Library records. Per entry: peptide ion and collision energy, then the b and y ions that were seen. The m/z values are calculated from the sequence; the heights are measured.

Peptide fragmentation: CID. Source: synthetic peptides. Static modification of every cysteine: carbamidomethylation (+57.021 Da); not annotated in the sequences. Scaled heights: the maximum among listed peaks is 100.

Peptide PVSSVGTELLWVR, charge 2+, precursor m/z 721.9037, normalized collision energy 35
274.187[6%] (y2)
284.160[9%] (b3)
371.193[6%] (b4)
460.267[29%] (y3)
470.261[8%] (b5)
527.282[2%] (b6)
573.351[15%] (y4)
623.843[1%] (y11²⁺)
628.330[2%] (b7)
673.377[2%] (y12²⁺)
686.435[17%] (y5)
757.373[4%] (b8)
815.477[13%] (y6)
870.457[6%] (b9)
916.525[18%] (y7)
973.547[100%] (y8)
983.541[11%] (b10)
1072.615[17%] (y9)
1159.647[12%] (y10)
1169.620[5%] (b11)
1246.679[51%] (y11)
1268.688[4%] (b12)
1345.747[2%] (y12)

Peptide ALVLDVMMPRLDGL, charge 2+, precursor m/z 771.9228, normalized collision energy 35
284.197[4%] (b3)
304.150[1%] (y3)
397.281[4%] (b4)
401.218[2%] (y7²⁺)
417.234[1%] (y4)
466.738[2%] (y8²⁺)
512.308[9%] (b5)
516.272[2%] (y9²⁺)
563.809[2%] (b10²⁺)
573.336[5%] (y5)
611.376[22%] (b6)
620.351[3%] (b11²⁺)
630.328[8%] (y11²⁺)
670.388[100%] (y6)
677.865[8%] (b12²⁺)
679.862[8%] (y12²⁺)
706.375[80%] (b13²⁺)
736.404[6%] (y13²⁺)
742.417[39%] (b7)
801.429[43%] (y7)
873.457[54%] (b8)
932.469[38%] (y8)
970.510[3%] (b9)
1031.538[12%] (y9)
1126.611[4%] (b10)
1146.565[13%] (y10)
1239.695[4%] (b11)
1259.649[6%] (y11)
1358.717[1%] (y12)

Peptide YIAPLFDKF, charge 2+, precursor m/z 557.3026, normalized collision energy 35
166.086[5%] (y1)
277.155[48%] (b2)
294.181[5%] (y2)
348.192[28%] (b3)
383.710[2%] (y6²⁺)
409.208[4%] (y3)
419.229[11%] (y7²⁺)
445.245[2%] (b4)
474.763[23%] (b8²⁺)
475.771[10%] (y8²⁺)
669.361[2%] (y5)
705.397[4%] (b6)
766.413[66%] (y6)
820.424[7%] (b7)
837.451[100%] (y7)
948.519[10%] (b8)
950.535[2%] (y8)

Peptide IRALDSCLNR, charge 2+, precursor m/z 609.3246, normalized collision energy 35
175.119[2%] (y1)
270.192[4%] (b2)
289.162[1%] (y2)
341.230[1%] (b3)
402.246[2%] (y3)
439.213[2%] (y7²⁺)
454.314[3%] (b4)
522.269[6%] (b9²⁺)
552.783[5%] (y9²⁺)
562.277[4%] (y4)
569.341[100%] (b5)
649.309[100%] (y5)
656.373[2%] (b6)
764.336[10%] (y6)
816.403[5%] (b7)
877.420[7%] (y7)
929.487[7%] (b8)
948.457[26%] (y8)
1043.530[13%] (b9)

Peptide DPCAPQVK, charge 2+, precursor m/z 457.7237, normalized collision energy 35
147.113[5%] (y1)
213.087[9%] (b2)
246.181[6%] (y2)
351.684[63%] (y6²⁺)
373.118[34%] (b3)
374.240[6%] (y3)
400.210[65%] (y7²⁺)
444.155[41%] (b4)
471.293[100%] (y4)
541.208[1%] (b5)
542.330[66%] (y5)
669.266[4%] (b6)
702.360[50%] (y6)
768.334[17%] (b7)